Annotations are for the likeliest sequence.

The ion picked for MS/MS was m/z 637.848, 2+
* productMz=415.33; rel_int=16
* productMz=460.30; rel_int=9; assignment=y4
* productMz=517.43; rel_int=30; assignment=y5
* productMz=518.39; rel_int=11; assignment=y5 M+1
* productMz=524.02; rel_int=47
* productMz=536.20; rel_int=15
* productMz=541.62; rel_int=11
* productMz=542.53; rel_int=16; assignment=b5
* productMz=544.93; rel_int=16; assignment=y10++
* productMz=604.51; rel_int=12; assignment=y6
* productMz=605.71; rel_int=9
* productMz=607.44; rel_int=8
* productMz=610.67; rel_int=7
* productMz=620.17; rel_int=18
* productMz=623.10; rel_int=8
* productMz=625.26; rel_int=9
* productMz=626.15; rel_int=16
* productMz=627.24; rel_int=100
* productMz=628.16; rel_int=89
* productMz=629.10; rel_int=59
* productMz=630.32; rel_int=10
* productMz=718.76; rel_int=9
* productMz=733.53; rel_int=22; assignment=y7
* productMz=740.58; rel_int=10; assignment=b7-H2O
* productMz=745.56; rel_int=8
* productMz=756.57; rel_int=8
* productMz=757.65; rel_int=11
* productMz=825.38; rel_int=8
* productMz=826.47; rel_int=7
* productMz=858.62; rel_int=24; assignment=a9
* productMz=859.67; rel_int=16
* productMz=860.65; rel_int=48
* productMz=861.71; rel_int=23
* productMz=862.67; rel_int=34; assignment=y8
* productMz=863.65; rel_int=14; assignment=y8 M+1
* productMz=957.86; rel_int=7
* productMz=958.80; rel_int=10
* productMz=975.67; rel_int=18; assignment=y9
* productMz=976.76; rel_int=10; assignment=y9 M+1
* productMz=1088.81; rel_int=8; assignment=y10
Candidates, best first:
#1 VSLLEESGALEK (99%)
Chemical formula: C55H95N13O21 | Calculated monoisotopic mass: 1273.6765 Da | Matched intensity: 29% | Bonds covered: 7 of 11 | Order taken from the database: V1-S2, A9-K12

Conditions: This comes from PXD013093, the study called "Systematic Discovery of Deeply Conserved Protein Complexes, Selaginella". Biological source: Selaginella moellendorffii. Recorded for this sample: run type: fraction series; material: green tissue; extract: native protein extract, size exclusion chromatography; fraction: SEC fraction 12. Cleavage enzyme: trypsin. Acquisition was done on Orbitrap Fusion Lumos. Expect fragment mass errors of up to 0.5 m/z.